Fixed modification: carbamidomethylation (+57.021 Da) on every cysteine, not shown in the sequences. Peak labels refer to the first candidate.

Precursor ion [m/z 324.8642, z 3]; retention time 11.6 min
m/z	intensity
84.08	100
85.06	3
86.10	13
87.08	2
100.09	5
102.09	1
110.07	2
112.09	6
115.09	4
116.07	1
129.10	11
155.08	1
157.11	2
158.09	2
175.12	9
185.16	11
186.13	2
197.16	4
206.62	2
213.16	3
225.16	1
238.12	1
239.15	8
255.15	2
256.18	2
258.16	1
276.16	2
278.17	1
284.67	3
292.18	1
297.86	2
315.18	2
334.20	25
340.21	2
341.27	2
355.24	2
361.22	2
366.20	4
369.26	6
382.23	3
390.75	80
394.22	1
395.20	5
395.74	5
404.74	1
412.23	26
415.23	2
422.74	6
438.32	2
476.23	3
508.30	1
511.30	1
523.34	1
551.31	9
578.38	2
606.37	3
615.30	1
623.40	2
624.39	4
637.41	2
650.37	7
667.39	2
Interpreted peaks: y1 at 175.12, y4 at 476.23, y6 2+ at 366.20, y7 2+ at 422.74, y1-H2O at 157.11, y1-NH3 at 158.09, y2-CH4SO at 258.16, y3-CH4SO at 315.18, y4-CH4SO at 412.23, y5-NH3 at 615.30, y6-CH4SO 2+ at 334.20, y7-CH4SO 2+ at 390.75, b2-NH3 at 225.16, imm. K-NH3 at 84.08, imm. L/I at 86.10, imm. R-NH3 at 112.09
Plausible peptides: {"KLVRPGM[Oxidation]R": "90%"}
Modified residues: oxidation on M7
Precursor error: +0.9 ppm
Share of listed intensity explained: 67%
Bond coverage: 4 of 7
Protein's organism: Toxoplasma gondii
Measured neutral mass: 971.571 Da
Residues whose order the peaks leave open: V3-R4, P5-M7

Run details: The specimen is from Toxoplasma gondii ME49. Sample details: strain: ME49; extract: in-gel tryptic digest. For digestion, trypsin was used. The instrument used was Orbitrap Eclipse.